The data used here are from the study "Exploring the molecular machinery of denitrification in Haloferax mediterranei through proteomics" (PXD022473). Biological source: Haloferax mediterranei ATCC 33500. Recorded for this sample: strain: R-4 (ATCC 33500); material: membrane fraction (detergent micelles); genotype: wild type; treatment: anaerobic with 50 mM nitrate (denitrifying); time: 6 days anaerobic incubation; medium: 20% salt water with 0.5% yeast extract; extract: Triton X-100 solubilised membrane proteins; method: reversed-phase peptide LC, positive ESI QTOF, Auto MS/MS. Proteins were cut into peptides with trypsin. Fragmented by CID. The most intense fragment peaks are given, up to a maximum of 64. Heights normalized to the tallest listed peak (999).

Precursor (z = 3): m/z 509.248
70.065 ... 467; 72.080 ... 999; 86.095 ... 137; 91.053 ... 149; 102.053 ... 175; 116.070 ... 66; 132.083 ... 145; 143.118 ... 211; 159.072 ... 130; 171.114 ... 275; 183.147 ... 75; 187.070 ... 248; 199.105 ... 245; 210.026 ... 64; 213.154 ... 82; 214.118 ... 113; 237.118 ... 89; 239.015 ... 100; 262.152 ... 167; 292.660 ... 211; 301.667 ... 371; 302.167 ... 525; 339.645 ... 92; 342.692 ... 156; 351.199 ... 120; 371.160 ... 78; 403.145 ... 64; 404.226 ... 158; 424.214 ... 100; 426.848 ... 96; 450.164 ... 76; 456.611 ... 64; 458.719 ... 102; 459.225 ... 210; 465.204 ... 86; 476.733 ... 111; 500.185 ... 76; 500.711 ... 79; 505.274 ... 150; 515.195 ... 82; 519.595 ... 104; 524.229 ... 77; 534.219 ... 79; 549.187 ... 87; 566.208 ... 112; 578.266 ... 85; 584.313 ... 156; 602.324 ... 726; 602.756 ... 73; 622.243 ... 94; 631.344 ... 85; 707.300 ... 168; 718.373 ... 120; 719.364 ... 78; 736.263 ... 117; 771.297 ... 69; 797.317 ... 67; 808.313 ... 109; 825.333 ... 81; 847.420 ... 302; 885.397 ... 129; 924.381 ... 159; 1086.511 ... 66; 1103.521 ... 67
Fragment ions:
70.065	P immonium
72.080	V immonium
292.660	y6-18(2+)
301.667	y6(2+)
342.692	y7-17(2+)
351.199	y7(2+)
403.145	int. ESGE
404.226	y4
505.274	y5
534.219	b5-18
584.313	y6-18
602.324	y6
825.333	b8
924.381	b9
1086.511	y11-17
1103.521	y11
Likeliest peptide: SATYESGEVPTGTAR [90%]
PTMs: none
Molecular formula: C63H100N18O26
Bonds covered: 5 of 14
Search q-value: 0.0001
Source protein: NADH dehydrogenase (nuoA, I3R384)
Position in protein: 38-52
Order not shown by the fragments: S1-Y4, E5-E8, G12-R15